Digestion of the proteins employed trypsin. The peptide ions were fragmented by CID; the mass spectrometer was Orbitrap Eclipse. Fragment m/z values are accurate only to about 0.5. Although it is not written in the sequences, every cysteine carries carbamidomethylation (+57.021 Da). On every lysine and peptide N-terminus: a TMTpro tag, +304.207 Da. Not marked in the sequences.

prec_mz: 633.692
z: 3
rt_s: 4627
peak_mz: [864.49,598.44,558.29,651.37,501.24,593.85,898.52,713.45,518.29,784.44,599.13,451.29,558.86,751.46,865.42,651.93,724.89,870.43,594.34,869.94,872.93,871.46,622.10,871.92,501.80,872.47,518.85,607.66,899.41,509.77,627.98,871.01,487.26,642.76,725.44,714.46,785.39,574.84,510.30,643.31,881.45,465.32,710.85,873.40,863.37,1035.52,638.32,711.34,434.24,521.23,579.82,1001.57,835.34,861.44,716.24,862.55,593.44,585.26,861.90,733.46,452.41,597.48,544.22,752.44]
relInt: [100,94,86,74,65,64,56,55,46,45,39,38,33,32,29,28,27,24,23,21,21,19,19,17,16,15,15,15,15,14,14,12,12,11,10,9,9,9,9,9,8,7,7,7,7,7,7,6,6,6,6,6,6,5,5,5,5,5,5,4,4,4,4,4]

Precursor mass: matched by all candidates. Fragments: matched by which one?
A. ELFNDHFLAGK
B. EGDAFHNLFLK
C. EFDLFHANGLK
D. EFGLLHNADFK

Answer: D

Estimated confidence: 99%
What each peak is:
451.29  y1
598.44  y2
713.45  y3
784.44  y4
898.52  y5
1035.52  y6
518.29  y6^2
574.84  y7^2
434.24  b1
638.32  b3
751.46  b4
864.49  b5
1001.57  b6
501.24  b6^2
558.29  b7^2
593.85  b8^2
651.37  b9^2
881.45  y5-NH3
627.98  precursor-H2O^3
452.41  y1 M+1
714.46  y3 M+1
752.44  b4 M+1
785.39  y4 M+1
865.42  b5 M+1
899.41  y5 M+1